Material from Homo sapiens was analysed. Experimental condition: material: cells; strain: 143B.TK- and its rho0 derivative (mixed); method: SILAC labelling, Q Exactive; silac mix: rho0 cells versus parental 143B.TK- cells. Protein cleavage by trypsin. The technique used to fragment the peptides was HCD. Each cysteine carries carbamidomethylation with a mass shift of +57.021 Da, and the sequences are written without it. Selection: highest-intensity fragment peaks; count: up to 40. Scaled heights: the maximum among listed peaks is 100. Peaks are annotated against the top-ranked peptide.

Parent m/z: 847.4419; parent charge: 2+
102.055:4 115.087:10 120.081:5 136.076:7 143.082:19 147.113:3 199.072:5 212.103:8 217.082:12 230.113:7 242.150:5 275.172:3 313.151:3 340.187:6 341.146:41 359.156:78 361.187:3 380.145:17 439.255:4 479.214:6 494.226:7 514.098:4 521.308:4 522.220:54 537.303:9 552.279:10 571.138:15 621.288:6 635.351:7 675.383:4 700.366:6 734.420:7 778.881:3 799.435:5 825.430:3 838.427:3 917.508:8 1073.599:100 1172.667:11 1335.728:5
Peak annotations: 147.113: y1+ +K; 275.172: y2+ +Q; 521.308: y4+ +FV; 635.351: y5+ +N; 734.420: y6+ +V; 1073.599: y9+ +PEI; 537.303: y9++; 1172.667: y10+ +V; 1335.728: y11+ +Y; 143.082: b1+ +[Carbamyl]-V; 230.113: b2+ +S; 359.156: b3+ +E; 522.220: b4+ +Y; 621.288: b5+ +V; 212.103: b2-H2O+; 341.146: b3-H2O+; 115.087: a1+; 494.226: a4+; 199.072: internal SE-H2O; 217.082: internal SE; 340.187: internal PEI; 361.187: internal VNF; 380.145: internal SEY; 439.255: internal VPEI; 479.214: internal SEYV; 700.366: internal PEIVNF; 102.055: Imm-E; 120.081: Imm-F; 136.076: Imm-Y
Hits:
1. [Carbamyl]-VSEYVPEIVNFVQK - 0.99
Mods: carbamylation on the N-terminus
Calculated mass: 1692.8723 Da
Mass error: -1.8 ppm
Share of listed intensity explained: 88%
Bonds covered: 10 of 13
Species: Homo sapiens
Observed mass: 1692.869 Da
Residues the ladder does not order: P6-I8, F11-V12